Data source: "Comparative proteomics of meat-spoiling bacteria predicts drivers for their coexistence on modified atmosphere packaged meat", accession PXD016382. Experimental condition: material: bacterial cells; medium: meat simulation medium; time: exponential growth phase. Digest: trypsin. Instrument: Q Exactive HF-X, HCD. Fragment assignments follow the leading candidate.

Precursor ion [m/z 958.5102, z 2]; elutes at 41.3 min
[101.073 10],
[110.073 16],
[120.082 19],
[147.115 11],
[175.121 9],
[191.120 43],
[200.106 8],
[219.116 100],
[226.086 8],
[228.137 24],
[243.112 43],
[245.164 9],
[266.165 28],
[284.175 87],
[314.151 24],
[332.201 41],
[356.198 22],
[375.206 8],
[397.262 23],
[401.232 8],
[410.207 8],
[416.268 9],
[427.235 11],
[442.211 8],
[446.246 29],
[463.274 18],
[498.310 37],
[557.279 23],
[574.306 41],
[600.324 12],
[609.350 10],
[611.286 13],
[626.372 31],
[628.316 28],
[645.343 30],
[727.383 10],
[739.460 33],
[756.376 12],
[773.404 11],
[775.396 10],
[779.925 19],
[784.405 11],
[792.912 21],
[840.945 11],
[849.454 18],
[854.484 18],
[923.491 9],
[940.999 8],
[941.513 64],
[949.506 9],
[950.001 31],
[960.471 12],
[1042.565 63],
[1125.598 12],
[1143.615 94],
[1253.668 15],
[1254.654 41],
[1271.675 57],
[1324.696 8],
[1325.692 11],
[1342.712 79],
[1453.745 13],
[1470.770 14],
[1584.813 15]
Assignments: y1 +K at 147.115; y2 +H at 284.175; y3 +I at 397.262; y4 +T at 498.310; y5 +Q at 626.372; y6 +I at 739.460; y7 +D at 854.484; y8 +S at 941.513; y9 +T at 1042.565; y10 +T at 1143.615; y11 +Q at 1271.675; y12 +A at 1342.712; y13 +Q at 1470.770; y14 +N at 1584.813; y14^2+ at 792.912; y15^2+ +L at 849.454; b2 +AF at 219.116; b3 +L at 332.201; b4 +N at 446.246; b5 +Q at 574.306; b6 +A at 645.343; b7 +Q at 773.404; y2-18 at 266.165; y10-18 at 1125.598; y11-18 at 1253.668; y11-17 at 1254.654; y12-18 at 1324.696; y12-17 at 1325.692; y13-17 at 1453.745; y13-17^2+ at 727.383; y14-17^2+ at 784.405; y15-17^2+ at 840.945; b5-17 at 557.279; b6-17 at 628.316; b7-17 at 756.376; a2 at 191.120; parent-18^2+ at 949.506; parent-17^2+ at 950.001; internal QA at 200.106; internal LN at 228.137; internal NQ at 243.112; internal NQA at 314.151; internal LNQ at 356.198; internal FLN at 375.206; internal LNQA at 427.235; internal NQAQ at 442.211; immonium Q at 101.073; immonium H at 110.073; immonium F at 120.082
ID: AFLNQAQTTSDIQTIHK [very strong, 99%]
PTMs: none
Molecular formula: C83H134N24O28
Theoretical neutral mass: 1914.9799 Da
Share of listed intensity explained: 90%
Bonds covered: 15 of 16
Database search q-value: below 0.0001